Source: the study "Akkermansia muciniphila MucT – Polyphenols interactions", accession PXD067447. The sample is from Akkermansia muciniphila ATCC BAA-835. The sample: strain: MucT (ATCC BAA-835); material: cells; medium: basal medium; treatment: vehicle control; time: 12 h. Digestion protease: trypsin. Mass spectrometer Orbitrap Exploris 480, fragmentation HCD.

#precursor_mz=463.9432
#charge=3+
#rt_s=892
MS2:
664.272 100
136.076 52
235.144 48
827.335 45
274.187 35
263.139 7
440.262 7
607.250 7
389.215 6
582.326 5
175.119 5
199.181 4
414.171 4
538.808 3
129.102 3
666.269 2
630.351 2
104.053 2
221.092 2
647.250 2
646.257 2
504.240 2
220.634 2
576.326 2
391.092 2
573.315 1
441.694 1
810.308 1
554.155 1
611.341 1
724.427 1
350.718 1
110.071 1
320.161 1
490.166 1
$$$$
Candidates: {"LISPDKNKVTFK": "tentative"}
Observed mass: 1388.808 Da
Assignments: y10^2 = 582.326, a2 = 199.181, y9^2 = 538.808, y1-H2O = 129.102, y11-NH3^2 = 630.351, y10-H2O^2 = 573.315
Probably co-isolated: VYGCDDVR/2 at m/z 463.71, with y1 = 175.119, b2 = 263.139, y2 = 274.187, b3 = 320.161, y3 = 389.215, y4 = 504.240, y5 = 607.250, y6 = 664.272, y7 = 827.335